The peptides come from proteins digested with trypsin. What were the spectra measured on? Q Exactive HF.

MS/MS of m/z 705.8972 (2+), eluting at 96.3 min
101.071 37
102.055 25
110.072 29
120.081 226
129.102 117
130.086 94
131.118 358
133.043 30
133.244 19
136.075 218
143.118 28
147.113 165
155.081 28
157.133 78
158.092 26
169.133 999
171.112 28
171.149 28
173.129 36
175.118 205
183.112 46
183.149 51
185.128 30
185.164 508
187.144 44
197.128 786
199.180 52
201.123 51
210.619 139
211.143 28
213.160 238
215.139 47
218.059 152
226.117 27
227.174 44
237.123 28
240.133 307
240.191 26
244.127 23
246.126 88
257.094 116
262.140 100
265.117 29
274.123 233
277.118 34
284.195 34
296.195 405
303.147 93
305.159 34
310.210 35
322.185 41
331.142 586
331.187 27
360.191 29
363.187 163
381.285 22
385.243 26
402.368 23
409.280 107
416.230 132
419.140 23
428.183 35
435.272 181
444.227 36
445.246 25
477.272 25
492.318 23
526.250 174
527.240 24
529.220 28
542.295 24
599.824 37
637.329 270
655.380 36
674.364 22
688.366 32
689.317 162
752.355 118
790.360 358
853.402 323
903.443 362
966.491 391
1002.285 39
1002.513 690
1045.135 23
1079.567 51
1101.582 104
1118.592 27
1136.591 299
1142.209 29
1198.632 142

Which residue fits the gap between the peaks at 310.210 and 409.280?
Taking the difference yields 99.070, in agreement with valine (V), residue mass 99.068.

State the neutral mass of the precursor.
1409.780 Da [(m/z − 1.00728) × 2].

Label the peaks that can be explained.
147.113	y(1) +K
262.140	y(2) +D
363.187	y(3) +T
526.250	y(4) +Y
689.317	y(5) +Y
790.360	y(6) +T
903.443	y(7) +I
1002.513	y(8) +V
1101.582	y(9) +V
1198.632	y(10) +P
599.824	y(10)^2+
213.160	b(2) +VL
310.210	b(3) +P
409.280	b(4) +V
129.102	y(1)-H2O
130.086	y(1)-NH3
244.127	y(2)-H2O
185.164	a(2)
381.285	a(4)
296.195	internal-PVV
428.183	internal-TYY
477.272	internal-VITY
136.075	Imm-Y

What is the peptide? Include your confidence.
VLPVVITYYTDK 99%